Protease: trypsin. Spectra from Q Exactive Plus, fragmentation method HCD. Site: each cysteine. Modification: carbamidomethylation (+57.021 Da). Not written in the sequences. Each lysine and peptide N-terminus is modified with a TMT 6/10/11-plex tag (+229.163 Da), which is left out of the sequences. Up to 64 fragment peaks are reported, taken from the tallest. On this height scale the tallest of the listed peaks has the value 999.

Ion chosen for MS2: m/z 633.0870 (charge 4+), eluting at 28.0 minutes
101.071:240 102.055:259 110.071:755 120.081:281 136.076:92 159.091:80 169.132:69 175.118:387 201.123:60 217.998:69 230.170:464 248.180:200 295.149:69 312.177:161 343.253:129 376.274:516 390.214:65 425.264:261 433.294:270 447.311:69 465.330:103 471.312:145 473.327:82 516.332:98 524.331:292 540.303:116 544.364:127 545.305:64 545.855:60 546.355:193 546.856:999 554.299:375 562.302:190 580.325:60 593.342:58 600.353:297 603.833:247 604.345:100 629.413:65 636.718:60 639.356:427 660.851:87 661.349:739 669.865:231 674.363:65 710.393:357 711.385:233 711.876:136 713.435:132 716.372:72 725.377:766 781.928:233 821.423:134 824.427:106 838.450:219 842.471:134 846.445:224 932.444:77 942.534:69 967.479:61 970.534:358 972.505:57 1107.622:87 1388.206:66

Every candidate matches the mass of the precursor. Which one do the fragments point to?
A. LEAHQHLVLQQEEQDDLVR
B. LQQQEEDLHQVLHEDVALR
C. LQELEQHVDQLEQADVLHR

C
Per candidate, the matched b and y ions number 2 for A, 3 for B and 21 for C.

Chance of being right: 0.99
Marked peaks: b10++ at 725.377, immonium H at 110.071, b9++ at 661.349, intact tag at 230.170, y5 at 639.356, y1 at 175.118, b7++ at 554.299, b6 at 970.534, y6 at 710.393, b3 at 600.353, y4 at 524.331, y3 at 425.264, immonium E at 102.055, b8++ at 603.833, immonium Q at 101.071, b11++ at 781.928, b12++ at 846.445, y7 at 838.450, y2 at 312.177, b2 at 471.312, y12++ at 711.876, b5 at 842.471, y7-NH3 at 821.423, b4 at 713.435, b1 at 343.253, b10-H2O++ at 716.372, y2-NH3 at 295.149, b7-H2O++ at 545.305, y8 at 967.479